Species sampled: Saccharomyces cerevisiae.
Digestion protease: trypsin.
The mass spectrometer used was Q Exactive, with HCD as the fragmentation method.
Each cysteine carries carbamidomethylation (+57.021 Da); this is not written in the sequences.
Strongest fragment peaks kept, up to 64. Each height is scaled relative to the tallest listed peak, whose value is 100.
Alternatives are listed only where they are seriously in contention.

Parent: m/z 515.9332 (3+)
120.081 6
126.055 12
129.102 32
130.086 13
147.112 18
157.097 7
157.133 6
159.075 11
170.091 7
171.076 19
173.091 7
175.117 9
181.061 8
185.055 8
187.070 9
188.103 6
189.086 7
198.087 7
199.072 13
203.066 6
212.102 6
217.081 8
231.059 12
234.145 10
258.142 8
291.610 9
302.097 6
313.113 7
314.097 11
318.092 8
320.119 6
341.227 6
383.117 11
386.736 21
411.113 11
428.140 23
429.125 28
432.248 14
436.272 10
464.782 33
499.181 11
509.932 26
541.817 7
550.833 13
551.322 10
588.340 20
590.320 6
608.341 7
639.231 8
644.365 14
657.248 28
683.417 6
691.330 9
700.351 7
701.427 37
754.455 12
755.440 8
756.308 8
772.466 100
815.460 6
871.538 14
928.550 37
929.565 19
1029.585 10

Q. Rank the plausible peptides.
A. QSDDATGVAIRPTSK
Certainty: 0.99

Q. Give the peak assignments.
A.
  129.10 y1-18
  130.09 y1-17
  147.11 y1
  157.10 internal GV
  159.08 internal TG
  171.08 internal TS-18
  173.09 internal AT
  185.06 internal SD-18
  187.07 internal DA
  188.10 a2
  189.09 internal TS
  198.09 b2-18
  199.07 b2-17
  203.07 internal SD
  231.06 internal DD
  234.15 y2
  258.14 internal TGV
  302.10 internal DDA
  313.11 b3-18
  314.10 b3-17
  318.09 internal SDD
  341.23 internal AIR
  386.74 y7^2
  428.14 b4-18
  429.13 b4-17
  432.25 y4
  436.27 y8^2
  464.78 y9^2
  499.18 b5-18
  509.93 precursor-18^3
  541.82 y11-18^2
  550.83 y11^2
  588.34 y5
  608.34 y12^2
  657.25 b7-18
  683.42 y6-18
  691.33 b14-18^2
  700.35 b14^2
  701.43 y6
  754.46 y7-18
  755.44 y7-17
  756.31 b8-18
  772.47 y7
  871.54 y8
  928.55 y9
  1029.59 y10

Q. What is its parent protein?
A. Cell wall protein CWP1 (CWP1, P28319), residues 125 to 139.